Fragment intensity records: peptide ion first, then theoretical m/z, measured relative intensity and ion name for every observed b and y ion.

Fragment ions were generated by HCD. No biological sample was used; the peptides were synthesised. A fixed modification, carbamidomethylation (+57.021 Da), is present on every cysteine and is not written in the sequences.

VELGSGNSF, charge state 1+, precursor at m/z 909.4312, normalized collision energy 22
#1 229.118|40 [b2]
#2 342.202|20 [b3]
#3 367.161|20 [y3]
#4 399.224|40 [b4]
#5 424.183|30 [y4]
#6 486.256|130 [b5]
#7 511.215|160 [y5]
#8 543.277|110 [b6]
#9 568.236|510 [y6]
#10 657.320|420 [b7]
#11 681.320|1000 [y7]
#12 744.352|530 [b8]
#13 810.363|50 [y8]

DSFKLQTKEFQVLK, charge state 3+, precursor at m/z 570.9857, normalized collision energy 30
#1 147.113|1000 [y1]
#2 203.066|354 [b2]
#3 244.166|77 [y4^2]
#4 260.197|554 [y2]
#5 350.135|46 [b3]
#6 359.265|138 [y3]
#7 360.190|31 [b6^2]
#8 446.269|154 [y7^2]
#9 474.761|15 [b8^2]
#10 478.230|92 [b4]
#11 487.324|77 [y4]
#12 496.792|123 [y8^2]
#13 539.282|154 [b9^2]
#14 560.822|108 [y9^2]
#15 591.314|200 [b5]
#16 612.817|92 [b10^2]
#17 617.364|584 [y10^2]
#18 634.392|385 [y5]
#19 676.846|261 [b11^2]
#20 681.411|723 [y11^2]
#21 719.372|246 [b6]
#22 726.380|246 [b12^2]
#23 754.945|584 [y12^2]
#24 763.435|662 [y6]
#25 782.922|92 [b13^2]
#26 798.461|108 [y13^2]
#27 820.420|154 [b7]
#28 891.530|138 [y7]
#29 948.515|31 [b8]
#30 992.578|123 [y8]
#31 1077.557|15 [b9]
#32 1120.636|31 [y9]
#33 1233.720|31 [y10]

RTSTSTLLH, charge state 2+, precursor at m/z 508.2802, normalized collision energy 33
#1 156.077|1000 [y1]
#2 269.161|130 [y2]
#3 533.268|20 [b5]
#4 634.315|150 [b6]
#5 747.400|330 [b7]
#6 860.484|480 [b8]

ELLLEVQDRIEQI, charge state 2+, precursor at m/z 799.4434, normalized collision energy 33
#1 132.102|40 [y1]
#2 243.134|1000 [b2]
#3 260.160|70 [y2]
#4 356.218|440 [b3]
#5 389.203|10 [y3]
#6 469.302|50 [b4]
#7 548.803|20 [b9^2]
#8 598.345|50 [b5]
#9 658.388|120 [y5]
#10 773.415|140 [y6]
#11 901.474|370 [y7]
#12 1000.542|490 [y8]
#13 1096.600|120 [b9]
#14 1129.585|620 [y9]
#15 1209.684|40 [b10]
#16 1242.669|430 [y10]
#17 1338.726|140 [b11]
#18 1355.753|140 [y11]
#19 1466.785|10 [b12]

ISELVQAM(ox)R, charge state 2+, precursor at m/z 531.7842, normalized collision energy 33
#1 175.119|120 [y1]
#2 201.123|380 [b2]
#3 261.129|20 [y4^2]
#4 310.663|50 [y5^2]
#5 322.154|80 [y2]
#6 330.166|630 [b3]
#7 367.205|40 [y6^2]
#8 393.191|340 [y3]
#9 443.250|160 [b4]
#10 475.242|70 [y8^2]
#11 521.250|930 [y4]
#12 542.318|20 [b5]
#13 620.318|1000 [y5]
#14 733.403|550 [y6]
#15 862.445|470 [y7]
#16 949.477|760 [y8]

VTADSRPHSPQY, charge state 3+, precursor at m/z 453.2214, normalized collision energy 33
#1 182.081|964 [y1]
#2 201.123|614 [b2]
#3 310.140|217 [y2]
#4 387.187|96 [b4]
#5 407.193|1000 [y3]
#6 432.720|120 [b8^2]
#7 476.236|133 [b9^2]
#8 486.238|241 [y8^2]
#9 494.225|241 [y4]
#10 524.762|145 [b10^2]
#11 579.270|229 [y10^2]
#12 588.791|108 [b11^2]
#13 629.794|398 [y11^2]
#14 728.336|96 [y6]
#15 864.432|96 [b8]
#16 951.464|120 [b9]
#17 971.469|120 [y8]
#18 1086.496|181 [y9]

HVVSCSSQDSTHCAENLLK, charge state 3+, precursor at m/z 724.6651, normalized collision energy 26
#1 147.113|90 [y1]
#2 237.135|460 [b2]
#3 260.197|50 [y2]
#4 336.203|70 [b3]
#5 487.324|30 [y4]
#6 492.750|40 [y8^2]
#7 543.274|10 [y9^2]
#8 586.790|70 [y10^2]
#9 644.304|10 [y11^2]
#10 663.281|50 [b12^2]
#11 687.404|30 [y6]
#12 743.296|30 [b13^2]
#13 778.814|20 [b14^2]
#14 795.365|50 [y14^2]
#15 843.336|70 [b15^2]
#16 847.434|70 [y7]
#17 875.380|50 [y15^2]
#18 900.357|200 [b16^2]
#19 918.896|260 [y16^2]
#20 956.899|190 [b17^2]
#21 968.430|1000 [y17^2]
#22 984.493|60 [y8]
#23 1000.415|50 [b9]
#24 1013.441|90 [b18^2]
#25 1017.965|180 [y18^2]
#26 1172.573|30 [y10]
#27 1188.495|20 [b11]
#28 1287.600|20 [y11]

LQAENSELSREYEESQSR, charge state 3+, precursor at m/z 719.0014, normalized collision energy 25
#1 242.150|350 [b2]
#2 313.187|70 [b3]
#3 442.230|20 [b4]
#4 477.242|20 [y4]
#5 592.271|10 [y9^2]
#6 606.284|20 [y5]
#7 635.787|40 [y10^2]
#8 692.329|40 [y11^2]
#9 735.327|20 [y6]
#10 756.850|30 [y12^2]
#11 800.366|60 [y13^2]
#12 857.387|120 [y14^2]
#13 921.909|160 [y15^2]
#14 957.427|1000 [y16^2]
#15 1021.456|50 [y17^2]

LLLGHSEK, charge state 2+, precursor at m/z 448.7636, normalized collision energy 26
#1 147.113|30 [y1]
#2 227.175|330 [b2]
#3 250.627|10 [y4^2]
#4 335.680|130 [y6^2]
#5 340.259|10 [b3]
#6 363.187|50 [y3]
#7 392.222|120 [y7^2]
#8 500.246|60 [y4]
#9 557.268|300 [y5]
#10 670.352|1000 [y6]
#11 750.414|20 [b7]
#12 783.436|190 [y7]